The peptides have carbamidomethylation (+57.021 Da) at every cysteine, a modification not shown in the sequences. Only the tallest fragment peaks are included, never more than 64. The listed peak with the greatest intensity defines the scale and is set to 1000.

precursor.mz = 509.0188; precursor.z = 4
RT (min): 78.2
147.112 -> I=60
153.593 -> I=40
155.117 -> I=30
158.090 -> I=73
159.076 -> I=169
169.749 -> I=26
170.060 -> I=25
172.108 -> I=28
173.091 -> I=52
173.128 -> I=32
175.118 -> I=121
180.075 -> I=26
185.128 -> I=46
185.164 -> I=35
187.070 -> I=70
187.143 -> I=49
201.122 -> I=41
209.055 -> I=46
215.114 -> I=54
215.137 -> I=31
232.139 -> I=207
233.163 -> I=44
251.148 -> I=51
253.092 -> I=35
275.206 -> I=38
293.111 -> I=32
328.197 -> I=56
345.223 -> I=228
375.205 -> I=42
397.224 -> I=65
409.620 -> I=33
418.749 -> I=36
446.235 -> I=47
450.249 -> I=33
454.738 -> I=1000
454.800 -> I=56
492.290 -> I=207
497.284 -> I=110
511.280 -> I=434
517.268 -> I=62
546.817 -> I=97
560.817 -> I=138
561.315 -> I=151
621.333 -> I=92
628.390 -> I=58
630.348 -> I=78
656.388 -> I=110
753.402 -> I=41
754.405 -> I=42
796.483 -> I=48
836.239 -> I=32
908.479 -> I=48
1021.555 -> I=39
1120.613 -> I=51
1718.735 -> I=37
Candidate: AFRPAIHDLVYEEFLGR
Chance of being right: 99%
Alternative assignments: none
PTMs: none
Calculated monoisotopic mass: 2032.0530 Da
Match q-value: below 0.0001
Order taken from the database: A1-I6, Y11-E12
Marked peaks:
mz,ion
454.74,b8++
511.28,b9++
345.22,y3
232.14,y2
492.29,y4
561.32,b10++ isotope
560.82,b10++
175.12,y1
656.39,b6
621.33,y5
158.09,y1-NH3
397.22,b7++
628.39,a6
328.20,y3-NH3
215.11,y2-NH3
251.15,int. IH
1120.61,b10
908.48,b8
185.13,int. AI
1021.56,b9
253.09,int. HD
293.11,int. YE

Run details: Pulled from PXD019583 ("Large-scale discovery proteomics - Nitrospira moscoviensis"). Taxonomy: Nitrospira moscoviensis. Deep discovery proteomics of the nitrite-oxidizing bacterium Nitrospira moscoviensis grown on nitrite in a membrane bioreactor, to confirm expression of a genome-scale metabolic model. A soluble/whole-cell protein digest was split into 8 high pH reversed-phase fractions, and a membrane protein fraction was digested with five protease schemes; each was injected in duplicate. Recorded for this sample: run type: fraction series; strain: M-1; genome: NZ_CP011801.1; material: cells; medium: NOB mineral salts medium with nitrite; setting: membrane bioreactor, steady state; extract: soluble protein fraction, high pH reversed-phase fractionated; fraction: high pH fraction 6. Enzyme: trypsin. These spectra were measured on Q Exactive.